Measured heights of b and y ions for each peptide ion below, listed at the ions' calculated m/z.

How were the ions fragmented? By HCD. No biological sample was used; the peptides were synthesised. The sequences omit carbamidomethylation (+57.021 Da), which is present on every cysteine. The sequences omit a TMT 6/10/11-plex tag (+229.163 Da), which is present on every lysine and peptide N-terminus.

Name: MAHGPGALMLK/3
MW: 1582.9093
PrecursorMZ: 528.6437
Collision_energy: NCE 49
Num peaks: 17
285.157 70 b3^2+
313.668 73 b4^2+
361.211 64 b1
362.194 16 b5^2+
376.276 61 y1
390.705 77 b6^2+
426.223 13 b7^2+
432.248 100 b2
489.360 41 y2
569.307 25 b3
620.400 21 y3
626.328 34 b4
733.484 5 y4
780.402 3 b6
804.521 2 y5
851.440 1 b7
861.543 2 y6

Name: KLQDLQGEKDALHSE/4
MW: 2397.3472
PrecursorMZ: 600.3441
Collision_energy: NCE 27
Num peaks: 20
148.060 3 y1
235.092 11 y2
294.218 2 b1^2+
350.760 1 b2^2+
372.151 18 y3
414.789 2 b3^2+
472.302 15 b4^2+
485.235 2 y4
514.782 2 y7^2+
528.845 3 b5^2+
556.273 4 y5
576.692 3 b9^3+
592.874 5 b6^2+
607.814 2 y9^2+
615.035 27 b10^3+
638.714 36 b11^3+
676.408 100 b12^3+
685.906 1 b8^2+
722.095 13 b13^3+
728.386 4 y11^2+

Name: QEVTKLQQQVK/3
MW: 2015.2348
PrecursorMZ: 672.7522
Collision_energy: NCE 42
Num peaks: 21
358.229 59 b1
376.276 100 y1
475.344 52 y2
487.271 87 b2
522.826 49 b5^2+
579.368 23 b6^2+
586.340 35 b3
603.403 41 y3
643.398 30 b7^2+
665.435 6 y7^2+
687.387 31 b4
707.427 29 b8^2+
715.958 17 y8^2+
731.461 25 y4
765.493 11 y9^2+
771.456 25 b9^2+
820.990 6 b10^2+
830.014 9 y10^2+
859.520 32 y5
972.604 23 y6
1044.645 6 b5

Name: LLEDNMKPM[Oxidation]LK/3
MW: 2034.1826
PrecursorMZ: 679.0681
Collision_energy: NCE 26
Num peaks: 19
343.254 17 b1
367.228 4 y4^2+
376.276 12 y1
456.338 8 b2
489.360 4 y2
545.857 8 y5^2+
585.381 8 b3
611.377 4 y6^2+
636.395 25 y3
651.878 100 b7^2+
668.398 62 y7^2+
700.408 50 b4
725.912 12 y8^2+
733.448 38 y4
790.433 8 y9^2+
814.451 4 b5
830.464 4 b10^2+
846.975 21 y10^2+
945.491 4 b6

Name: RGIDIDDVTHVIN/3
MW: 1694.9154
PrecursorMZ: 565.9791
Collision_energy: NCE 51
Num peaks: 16
133.061 7 y1
193.639 2 b1^2+
222.150 3 b2^2+
246.145 2 y2
278.692 1 b3^2+
336.206 61 b4^2+
386.271 3 b1
392.748 3 b5^2+
443.293 1 b2
450.261 30 b6^2+
507.775 100 b7^2+
556.377 1 b3
557.309 4 b8^2+
671.404 8 b4
899.515 4 b6
1014.542 10 b7